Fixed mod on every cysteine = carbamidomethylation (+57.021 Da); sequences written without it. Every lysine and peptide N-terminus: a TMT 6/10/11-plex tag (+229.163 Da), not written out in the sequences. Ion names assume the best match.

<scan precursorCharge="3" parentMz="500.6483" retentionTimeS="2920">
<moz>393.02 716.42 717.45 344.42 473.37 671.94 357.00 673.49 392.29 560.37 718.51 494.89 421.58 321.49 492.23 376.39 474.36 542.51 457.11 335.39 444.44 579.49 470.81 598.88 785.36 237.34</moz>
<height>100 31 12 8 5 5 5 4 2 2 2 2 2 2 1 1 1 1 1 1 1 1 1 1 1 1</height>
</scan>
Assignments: 393.02: b5^2, 473.37: y2, 474.36: y2 iso1, 560.37: y3, 716.42: y5, 717.45: y5 iso1
Sequence: IRGIN[+0.9840]GVSPK (confidence 95%)
Formula: C61[13C]8H120N16[15N]2O18
Calculated mass: 1498.9237 Da
Error: -0.4 ppm
Explained intensity: 77%
Taxon: Homo sapiens
Order not fixed by the main ion series: I1-N5, G6-V7, P9-K10

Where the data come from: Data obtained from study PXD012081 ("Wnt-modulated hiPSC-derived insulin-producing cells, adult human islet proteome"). Sample: Homo sapiens. Proteins were cut into peptides with trypsin. Which instrument and fragmentation? Orbitrap Fusion and CID. The fragment scans are low resolution (about ±0.5 m/z).